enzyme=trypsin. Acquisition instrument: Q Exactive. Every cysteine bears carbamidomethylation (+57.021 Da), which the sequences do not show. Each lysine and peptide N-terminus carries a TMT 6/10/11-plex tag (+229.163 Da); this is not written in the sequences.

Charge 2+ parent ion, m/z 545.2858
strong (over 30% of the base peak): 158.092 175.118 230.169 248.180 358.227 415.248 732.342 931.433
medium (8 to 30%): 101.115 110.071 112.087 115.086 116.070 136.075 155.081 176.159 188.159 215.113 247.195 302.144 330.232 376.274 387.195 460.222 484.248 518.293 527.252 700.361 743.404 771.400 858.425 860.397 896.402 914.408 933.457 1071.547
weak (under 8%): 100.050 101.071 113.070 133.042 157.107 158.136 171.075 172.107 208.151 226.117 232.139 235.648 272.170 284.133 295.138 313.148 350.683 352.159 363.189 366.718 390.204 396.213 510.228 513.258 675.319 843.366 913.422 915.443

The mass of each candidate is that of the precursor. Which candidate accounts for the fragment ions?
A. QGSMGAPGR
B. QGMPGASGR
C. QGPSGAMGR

QGMPGASGR (B).

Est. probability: 0.99
Assigned peaks: 101.071: Q immonium; 112.087: R-NH3 immonium; 157.107: y1-H2O; 158.092: y1-NH3; 175.118: y1; 215.113: y2-NH3; 226.117: int(PGA); 230.169: tag ion; 232.139: y2; 302.144: y3-NH3; 313.148: int(PGAS); 330.232: a1; 358.227: b1; 390.204: y4; 415.248: b2; 518.293: a3; 527.252: y6-NH3; 675.319: y7; 700.361: b5; 732.342: y8; 743.404: a6; 771.400: b6; 858.425: b7; 915.443: b8